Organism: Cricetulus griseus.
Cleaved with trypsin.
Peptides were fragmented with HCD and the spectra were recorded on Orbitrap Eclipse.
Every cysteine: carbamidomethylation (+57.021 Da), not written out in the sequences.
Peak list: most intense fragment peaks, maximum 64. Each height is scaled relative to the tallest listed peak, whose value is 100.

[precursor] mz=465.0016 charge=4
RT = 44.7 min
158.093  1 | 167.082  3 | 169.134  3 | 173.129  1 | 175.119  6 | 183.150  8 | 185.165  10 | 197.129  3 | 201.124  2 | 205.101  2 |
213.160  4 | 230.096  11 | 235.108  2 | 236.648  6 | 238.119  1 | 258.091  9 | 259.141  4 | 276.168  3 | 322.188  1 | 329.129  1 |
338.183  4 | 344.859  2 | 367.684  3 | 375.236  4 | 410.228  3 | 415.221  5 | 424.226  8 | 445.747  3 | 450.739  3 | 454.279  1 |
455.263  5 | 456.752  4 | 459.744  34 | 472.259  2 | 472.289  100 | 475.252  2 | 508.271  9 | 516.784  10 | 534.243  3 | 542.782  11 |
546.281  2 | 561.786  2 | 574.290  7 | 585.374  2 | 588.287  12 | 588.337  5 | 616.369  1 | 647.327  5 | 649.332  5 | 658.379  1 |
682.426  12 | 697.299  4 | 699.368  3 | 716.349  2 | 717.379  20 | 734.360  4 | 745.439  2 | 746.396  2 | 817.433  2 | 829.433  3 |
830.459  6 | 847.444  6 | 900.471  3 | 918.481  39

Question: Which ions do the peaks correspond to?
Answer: 175.12 (y1); 276.17 (y2); 375.24 (y3); 472.29 (y4); 236.65 (y4++); 585.37 (y5); 682.43 (y6); 534.24 (b5); 647.33 (b6); 734.36 (b7); 367.68 (b7++); 847.44 (b8); 424.23 (b8++); 918.48 (b9); 459.74 (b9++); 508.27 (b10++); 588.29 (b11++); 158.09 (y1-NH3); 259.14 (y2-NH3); 454.28 (y4-H2O); 455.26 (y4-NH3); 716.35 (b7-H2O); 829.43 (b8-H2O); 415.22 (b8-H2O++); 900.47 (b9-H2O); 450.74 (b9-H2O++); 169.13 (internal PV-CO); 173.13 (internal IS-CO); 197.13 (internal PV); 201.12 (internal IS); 230.10 (internal PC-CO); 258.09 (internal PC); 329.13 (internal APC); 338.18 (internal HIS)

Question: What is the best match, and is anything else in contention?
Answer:
  TSAHHISLAPCPLPVTR: 0.99